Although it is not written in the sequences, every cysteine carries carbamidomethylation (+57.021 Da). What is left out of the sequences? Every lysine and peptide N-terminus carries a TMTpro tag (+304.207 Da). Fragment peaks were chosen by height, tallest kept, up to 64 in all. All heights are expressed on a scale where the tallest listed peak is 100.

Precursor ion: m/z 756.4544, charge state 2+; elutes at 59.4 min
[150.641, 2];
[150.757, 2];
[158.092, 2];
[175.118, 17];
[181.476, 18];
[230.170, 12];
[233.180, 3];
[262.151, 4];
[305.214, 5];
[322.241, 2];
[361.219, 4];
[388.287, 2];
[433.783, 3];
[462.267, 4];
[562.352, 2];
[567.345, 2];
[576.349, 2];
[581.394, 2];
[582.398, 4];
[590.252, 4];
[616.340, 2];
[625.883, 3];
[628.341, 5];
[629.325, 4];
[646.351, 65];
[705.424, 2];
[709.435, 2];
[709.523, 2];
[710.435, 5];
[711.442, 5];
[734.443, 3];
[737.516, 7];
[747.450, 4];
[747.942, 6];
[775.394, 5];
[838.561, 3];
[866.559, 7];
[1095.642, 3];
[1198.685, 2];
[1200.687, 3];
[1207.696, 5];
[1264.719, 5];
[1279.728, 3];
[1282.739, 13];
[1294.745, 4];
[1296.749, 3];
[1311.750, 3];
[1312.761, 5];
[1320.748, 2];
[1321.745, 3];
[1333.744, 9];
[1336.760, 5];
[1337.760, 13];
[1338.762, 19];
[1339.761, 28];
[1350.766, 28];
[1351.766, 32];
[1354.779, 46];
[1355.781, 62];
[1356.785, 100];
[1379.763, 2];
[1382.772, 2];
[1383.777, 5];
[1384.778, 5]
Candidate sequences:
1) KEPSTVSR (99%)
PTMs: only the fixed ones; Chemical formula: C53[13C]14H116N14[15N]4O20; Monoisotopic mass: 1510.8964 Da; Mass error: -1.4 ppm; Share of listed intensity explained: 23%; Cleavages seen: 6 of 7; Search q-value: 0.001; Neutral mass: 1510.894 Da; Order not fixed by the main ion series: P3-S4
Fragment matches:
175.118 → y1+
262.151 → y2+
361.219 → y3+
462.267 → y4+
646.351 → y6+
775.394 → y7+
737.516 → b1+
866.559 → b2+
576.349 → b5++
625.883 → b6++
158.092 → y1-NH3+
628.341 → y6-H2O+
629.325 → y6-NH3+
567.345 → b5-H2O++
709.523 → a1+
838.561 → a2+
747.450 → parent-H2O++
747.942 → parent-NH3++
305.214 → cleaved tag

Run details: The study covers Homo sapiens and Mus musculus. The proteins had been digested by trypsin. Instrument = Orbitrap Eclipse; fragmentation = HCD.